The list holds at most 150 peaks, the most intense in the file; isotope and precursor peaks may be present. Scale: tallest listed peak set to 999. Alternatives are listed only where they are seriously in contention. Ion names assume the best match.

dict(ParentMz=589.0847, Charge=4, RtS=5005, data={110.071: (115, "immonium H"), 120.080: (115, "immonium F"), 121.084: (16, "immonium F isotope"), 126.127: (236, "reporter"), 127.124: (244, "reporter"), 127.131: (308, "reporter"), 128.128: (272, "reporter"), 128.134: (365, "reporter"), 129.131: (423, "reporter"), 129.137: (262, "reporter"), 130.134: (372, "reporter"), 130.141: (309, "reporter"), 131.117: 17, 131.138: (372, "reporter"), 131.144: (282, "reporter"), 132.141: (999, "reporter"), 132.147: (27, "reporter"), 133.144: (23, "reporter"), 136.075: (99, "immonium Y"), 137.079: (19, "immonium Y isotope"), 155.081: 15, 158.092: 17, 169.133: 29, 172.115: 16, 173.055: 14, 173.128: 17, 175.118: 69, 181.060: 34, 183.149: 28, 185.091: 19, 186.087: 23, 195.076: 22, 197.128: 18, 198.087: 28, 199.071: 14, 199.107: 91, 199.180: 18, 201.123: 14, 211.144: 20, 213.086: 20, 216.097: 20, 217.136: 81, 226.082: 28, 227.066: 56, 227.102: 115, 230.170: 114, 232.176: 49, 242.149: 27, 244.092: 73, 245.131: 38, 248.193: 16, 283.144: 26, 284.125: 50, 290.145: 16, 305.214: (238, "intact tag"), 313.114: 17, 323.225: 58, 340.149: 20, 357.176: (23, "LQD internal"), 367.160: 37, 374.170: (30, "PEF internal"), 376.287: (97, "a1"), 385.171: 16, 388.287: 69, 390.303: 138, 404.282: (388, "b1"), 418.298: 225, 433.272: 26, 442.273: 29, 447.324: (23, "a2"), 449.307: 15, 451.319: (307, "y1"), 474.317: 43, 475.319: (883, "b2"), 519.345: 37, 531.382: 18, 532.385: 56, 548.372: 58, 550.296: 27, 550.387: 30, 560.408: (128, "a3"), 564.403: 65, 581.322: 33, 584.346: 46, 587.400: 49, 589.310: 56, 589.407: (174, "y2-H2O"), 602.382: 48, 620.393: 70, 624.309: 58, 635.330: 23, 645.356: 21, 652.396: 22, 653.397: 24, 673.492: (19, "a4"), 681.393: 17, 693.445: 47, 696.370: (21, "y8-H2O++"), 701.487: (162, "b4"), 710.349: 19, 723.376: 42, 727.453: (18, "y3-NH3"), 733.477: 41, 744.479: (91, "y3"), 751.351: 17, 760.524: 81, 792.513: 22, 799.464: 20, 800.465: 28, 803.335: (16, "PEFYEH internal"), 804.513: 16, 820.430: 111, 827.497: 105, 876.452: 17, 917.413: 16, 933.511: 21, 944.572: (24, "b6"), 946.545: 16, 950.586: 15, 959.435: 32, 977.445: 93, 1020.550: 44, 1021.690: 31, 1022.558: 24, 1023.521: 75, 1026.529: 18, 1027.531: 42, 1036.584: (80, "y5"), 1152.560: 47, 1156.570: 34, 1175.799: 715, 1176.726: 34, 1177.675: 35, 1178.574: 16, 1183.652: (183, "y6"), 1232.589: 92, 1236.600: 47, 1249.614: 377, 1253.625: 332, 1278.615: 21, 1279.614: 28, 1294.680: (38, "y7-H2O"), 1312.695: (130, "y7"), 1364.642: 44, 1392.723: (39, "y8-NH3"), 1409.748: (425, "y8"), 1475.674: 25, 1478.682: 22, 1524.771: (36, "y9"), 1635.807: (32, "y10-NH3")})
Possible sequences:
* (tmtpro)-VALLQDPEFYEHRK(tmtpro) | 99%
PTMs: a TMTpro tag on the N-terminus and a TMTpro tag on K14; Calculated mass: 2352.3087 Da; Matched intensity: 60%; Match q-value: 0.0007; Observed mass: 2352.310 Da; Stretches of unproven order: Y10-E11, H12-R13

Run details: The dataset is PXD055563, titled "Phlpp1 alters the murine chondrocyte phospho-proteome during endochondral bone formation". Source organism: Mus musculus. Experimental condition: material: chondrocytes; extract: total protein (unenriched); fraction: 10. Digest: trypsin. MS instrument: Orbitrap Fusion Lumos.